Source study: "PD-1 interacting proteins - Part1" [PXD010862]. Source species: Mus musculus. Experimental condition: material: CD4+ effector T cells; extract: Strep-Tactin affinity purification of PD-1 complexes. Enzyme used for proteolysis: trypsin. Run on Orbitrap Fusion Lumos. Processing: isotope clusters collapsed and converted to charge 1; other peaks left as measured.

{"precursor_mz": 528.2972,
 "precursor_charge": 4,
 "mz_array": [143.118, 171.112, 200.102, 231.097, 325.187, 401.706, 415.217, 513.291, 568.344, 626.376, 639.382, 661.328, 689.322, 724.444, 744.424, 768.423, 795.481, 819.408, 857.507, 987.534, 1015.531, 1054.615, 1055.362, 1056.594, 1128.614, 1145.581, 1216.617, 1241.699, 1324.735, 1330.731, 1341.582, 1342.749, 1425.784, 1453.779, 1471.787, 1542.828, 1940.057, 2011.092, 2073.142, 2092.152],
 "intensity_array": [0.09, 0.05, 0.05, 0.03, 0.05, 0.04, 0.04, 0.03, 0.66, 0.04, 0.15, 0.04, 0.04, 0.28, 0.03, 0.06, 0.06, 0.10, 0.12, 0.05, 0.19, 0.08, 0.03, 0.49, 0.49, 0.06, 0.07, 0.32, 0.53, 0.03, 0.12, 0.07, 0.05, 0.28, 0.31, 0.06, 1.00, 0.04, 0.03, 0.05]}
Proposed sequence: VAPEEHPVLLTEAPLNPKR (prob. 90%)
Mods: none
Chemical formula: C95H156N26O28
Theoretical neutral mass: 2109.1582 Da
Bonds covered: 6 of 18
Measured neutral mass: 2109.160 Da
Order not fixed by the main ion series: P3-V8, T11-E12, P14-R19
Peak assignments:
ion	m/z
y17	1940.057
y6	724.444
a2	143.118
y7	795.481
internal PLN	325.187
b2	171.112
internal LTEA	415.217
y11^2	626.376
y18	2011.092
internal PEEHPV	689.322
y9^2	513.291